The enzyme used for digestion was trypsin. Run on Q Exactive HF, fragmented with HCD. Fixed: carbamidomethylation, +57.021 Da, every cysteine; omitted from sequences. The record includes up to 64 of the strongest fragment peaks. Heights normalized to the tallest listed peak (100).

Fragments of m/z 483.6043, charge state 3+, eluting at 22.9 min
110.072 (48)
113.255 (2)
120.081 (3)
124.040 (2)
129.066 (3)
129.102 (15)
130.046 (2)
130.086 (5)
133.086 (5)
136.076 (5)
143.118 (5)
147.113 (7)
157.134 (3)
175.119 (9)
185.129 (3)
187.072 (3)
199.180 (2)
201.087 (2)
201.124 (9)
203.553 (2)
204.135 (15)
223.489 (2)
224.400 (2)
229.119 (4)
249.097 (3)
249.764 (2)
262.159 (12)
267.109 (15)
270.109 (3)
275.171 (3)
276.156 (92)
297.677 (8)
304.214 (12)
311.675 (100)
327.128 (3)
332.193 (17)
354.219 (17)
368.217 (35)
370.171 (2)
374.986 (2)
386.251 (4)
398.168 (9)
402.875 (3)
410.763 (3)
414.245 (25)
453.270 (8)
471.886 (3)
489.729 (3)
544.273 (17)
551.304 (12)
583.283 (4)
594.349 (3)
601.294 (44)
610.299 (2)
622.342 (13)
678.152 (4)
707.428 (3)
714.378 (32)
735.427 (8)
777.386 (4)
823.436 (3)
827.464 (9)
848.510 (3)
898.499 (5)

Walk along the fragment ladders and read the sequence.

Taking the precursor at m/z 483.6043 with its charge of 3+, we get a neutral mass of 1447.791 Da.

From a start of water plus a proton (19.018), the y ions read from the C-terminal end:
y1 147.113: +128.095 = K
y2 204.135: +57.022 = G
y3 275.171: +71.036 = A
y4 332.193: +57.022 = G
y6 544.273: +212.080 = a gap that could be D + P
y7 601.294: +57.021 = G
y8 714.378: +113.084 = L/I
y9 827.464: +113.086 = L/I
y10 898.499: +71.035 = A
Last y ion to MH+: 550.30 = residues left unassigned

b ladder (N-terminus first), start = proton (1.007):
b(n) 414.245: +413.238 = residues left unassigned
b(n) 551.304: +137.059 = H
b(n) 622.342: +71.038 = A
b(n) 735.427: +113.085 = L/I
b(n) 848.510: +113.083 = L/I

Result: (413.238 Da)HALLG(212.080 Da)GAGK, incomplete where a mass is shown. Mass does not tell L from I, so L stands for either.

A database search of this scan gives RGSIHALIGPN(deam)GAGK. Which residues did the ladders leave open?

RGSI accounts for the 413.238 gap (calc. 413.239).
PN(deam) accounts for the 212.080 gap (calc. 212.080).
The peptide's calculated mass is 1447.790 Da.

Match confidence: 0.98
Fragment assignments: 311.675 (b6++) | 276.156 (b5++) | 110.072 (H immonium) | 601.294 (y7) | 368.217 (b7++) | 714.378 (y8) | 414.245 (b4) | 544.273 (y6) | 332.193 (y4) | 129.102 (y1-H2O) | 204.135 (y2) | 622.342 (b6) | 551.304 (b5) | 398.168 (internal-PN(deam)GAG) | 827.464 (y9) | 201.124 (internal-SI) | 453.270 (b9++) | 735.427 (b7) | 147.113 (y1) | 898.499 (y10) | 130.086 (y1-NH3) | 386.251 (a4) | 707.428 (a7) | 270.109 (internal-GPN(deam)) | 129.066 (internal-GA) | 848.510 (b8) | 327.128 (internal-GPN(deam)G) | 157.134 (internal-AL-CO) | 275.171 (y3) | 185.129 (internal-AL) | 594.349 (a6)